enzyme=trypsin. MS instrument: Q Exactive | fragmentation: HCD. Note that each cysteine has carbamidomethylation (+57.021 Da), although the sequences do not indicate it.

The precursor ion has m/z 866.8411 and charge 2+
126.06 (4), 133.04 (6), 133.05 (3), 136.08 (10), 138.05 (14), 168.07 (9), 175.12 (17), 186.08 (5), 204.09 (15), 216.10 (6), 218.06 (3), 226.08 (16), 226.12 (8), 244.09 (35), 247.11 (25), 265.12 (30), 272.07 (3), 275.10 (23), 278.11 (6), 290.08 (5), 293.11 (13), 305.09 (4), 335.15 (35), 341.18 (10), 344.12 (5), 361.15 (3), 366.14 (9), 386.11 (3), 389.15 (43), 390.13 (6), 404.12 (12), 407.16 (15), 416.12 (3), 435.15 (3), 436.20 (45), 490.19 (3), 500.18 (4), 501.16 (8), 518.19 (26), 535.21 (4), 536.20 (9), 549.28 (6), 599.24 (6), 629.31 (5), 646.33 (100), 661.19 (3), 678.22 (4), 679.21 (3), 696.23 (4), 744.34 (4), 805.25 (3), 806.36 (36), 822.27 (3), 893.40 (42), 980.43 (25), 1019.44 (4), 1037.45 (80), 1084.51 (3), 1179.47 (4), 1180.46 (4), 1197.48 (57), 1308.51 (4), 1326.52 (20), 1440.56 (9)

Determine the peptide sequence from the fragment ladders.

The precursor appears at m/z 866.8411 with charge 2+; its neutral mass is 1731.668 Da.

y ions: C-terminus first, starting mass water plus a proton (19.018):
y1 175.12: +156.10 = R
y2 335.15: +160.03 = C(+57.02)
y3 436.20: +101.05 = T
y4 549.28: +113.08 = L/I
y5 646.33: +97.05 = P
y6 806.36: +160.03 = C(+57.02)
y7 893.40: +87.04 = S
y8 980.43: +87.03 = S
y9 1037.45: +57.02 = G
y10 1197.48: +160.03 = C(+57.02)
y11 1326.52: +129.04 = E
y12 1440.56: +114.04 = N
From the last y ion up to MH+: 292.11 = a gap that could be E + Y

Reading the b ions from the N-terminus, with a proton (1.007) as the start:
b2 293.11: +292.10 = a gap that could be E + Y
b3 407.16: +114.05 = N
b4 536.20: +129.04 = E
b5 696.23: +160.03 = C(+57.02)

Putting the steps together: [292.10]NECGSSCPLTCR. This is not a full sequence. Leu and Ile weigh the same, so both are written L.

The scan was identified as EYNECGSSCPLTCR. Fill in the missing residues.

EY accounts for the 292.10 gap (calc. 292.106).
The peptide's calculated mass is 1731.665 Da.

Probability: 0.99
Explained peaks: {"C(cam) immonium": 133.04, "Y immonium": 136.08, "y1": 175.12, "int(NE-28)": 216.10, "int(CG)": 218.06, "int(NE-18)": 226.08, "int(NE)": 244.09, "a2": 265.12, "int(EC-18)": 272.07, "b2-18": 275.10, "int(YN)": 278.11, "int(EC)": 290.08, "b2": 293.11, "int(CGS)": 305.09, "y2": 335.15, "int(NEC-18)": 386.11, "b3-18": 389.15, "b3-17": 390.13, "int(NEC)": 404.12, "b3": 407.16, "y3": 436.20, "b4-18": 518.19, "b4": 536.20, "y4": 549.28, "y10^2": 599.24, "y5-17": 629.31, "y5": 646.33, "b5-18": 678.22, "b5-17": 679.21, "b5": 696.23, "y6": 806.36, "b7-18": 822.27, "y7": 893.40, "y8": 980.43, "y9-18": 1019.44, "y9": 1037.45, "y10-18": 1179.47, "y10-17": 1180.46, "y10": 1197.48, "y11-18": 1308.51, "y11": 1326.52, "y12": 1440.56}